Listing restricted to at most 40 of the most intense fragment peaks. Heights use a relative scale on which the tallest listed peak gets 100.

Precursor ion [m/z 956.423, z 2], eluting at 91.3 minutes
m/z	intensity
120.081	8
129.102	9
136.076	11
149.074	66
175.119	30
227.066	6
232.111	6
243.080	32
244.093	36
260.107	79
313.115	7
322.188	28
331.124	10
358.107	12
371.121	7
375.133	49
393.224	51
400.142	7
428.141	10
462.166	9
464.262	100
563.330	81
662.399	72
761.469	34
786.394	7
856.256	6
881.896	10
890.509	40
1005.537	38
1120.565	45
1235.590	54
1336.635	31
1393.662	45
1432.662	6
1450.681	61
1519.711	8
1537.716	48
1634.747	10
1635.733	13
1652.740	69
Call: MQDSGGTDDDEVVVAAFR (confidence 99%)
Elemental formula: C78H122N22O32S | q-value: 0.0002 | Protein: EF-hand domain-containing protein (GEV33_003189, A0A8J6HQ82) | Precursor neutral mass: 1910.831 Da
Fragment annotation:
- y1, 175.119
- y2, 322.188
- y3, 393.224
- y4, 464.262
- y5, 563.330
- y6, 662.399
- y7, 761.469
- y8, 890.509
- y9, 1005.537
- y10, 1120.565
- y11, 1235.590
- y12, 1336.635
- y13, 1393.662
- y14, 1450.681
- y15, 1537.716
- y16, 1652.740
- b2, 260.107
- b3, 375.133
- b4, 462.166
- y14-H2O, 1432.662
- y15-H2O, 1519.711
- y17-H2O^2, 881.896
- b2-NH3, 243.080
- b3-NH3, 358.107
- a2, 232.111
- QD internal, 244.093
- QDS-H2O internal, 313.115
- QDS internal, 331.124
- imm(F), 120.081

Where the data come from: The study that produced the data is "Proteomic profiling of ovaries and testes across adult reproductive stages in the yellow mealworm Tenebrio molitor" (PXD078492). Sample organism: Tenebrio molitor. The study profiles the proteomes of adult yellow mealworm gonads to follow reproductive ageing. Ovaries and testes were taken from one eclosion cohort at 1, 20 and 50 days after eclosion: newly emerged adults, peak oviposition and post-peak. The sample: material: ovary; time: 1 days post-eclosion. Proteins were cut into peptides with trypsin. Fragmentation was carried out by HCD, with Q Exactive HF as the instrument.